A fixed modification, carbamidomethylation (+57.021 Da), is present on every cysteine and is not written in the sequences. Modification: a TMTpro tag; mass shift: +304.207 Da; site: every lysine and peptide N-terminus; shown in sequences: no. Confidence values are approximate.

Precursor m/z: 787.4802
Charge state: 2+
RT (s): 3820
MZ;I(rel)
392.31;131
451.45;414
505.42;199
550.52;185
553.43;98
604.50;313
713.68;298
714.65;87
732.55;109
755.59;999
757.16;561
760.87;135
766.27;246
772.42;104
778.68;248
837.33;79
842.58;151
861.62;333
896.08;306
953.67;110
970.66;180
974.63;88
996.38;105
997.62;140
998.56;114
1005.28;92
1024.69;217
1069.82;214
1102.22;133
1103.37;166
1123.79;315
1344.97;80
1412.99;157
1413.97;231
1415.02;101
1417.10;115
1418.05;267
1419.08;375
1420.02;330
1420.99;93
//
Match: SIVQEYVK
Confidence: 99%
Monoisotopic mass: 1572.9372 Da
Mass error: +5.5 ppm
Matched intensity: 41%
From protein: tRNA (guanosine(18)-2'-O)-methyltransferase TARBP1 (TARBP1, Q13395)
Residues the ladder does not order: none
Annotation: y1 (451.45) | y2 (550.52) | y3 (713.68) | y4 (842.58) | y5 (970.66) | y6 (1069.82) | b1 (392.31) | b2 (505.42) | b3 (604.50) | b4 (732.55) | b5 (861.62) | b6 (1024.69) | b7 (1123.79) | y5-NH3 (953.67) | prec-H2O²⁺ (778.68) | y3 isotope (714.65)

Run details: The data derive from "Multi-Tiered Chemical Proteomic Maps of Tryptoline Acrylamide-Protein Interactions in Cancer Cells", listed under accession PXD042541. The sample was sourced from Homo sapiens. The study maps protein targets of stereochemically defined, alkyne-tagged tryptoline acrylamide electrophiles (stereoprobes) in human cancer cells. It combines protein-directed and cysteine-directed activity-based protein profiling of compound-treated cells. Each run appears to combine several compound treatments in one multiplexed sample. Cleaved with trypsin. Fragmentation used: CID. MS2 resolution: low (0.5 m/z tolerance).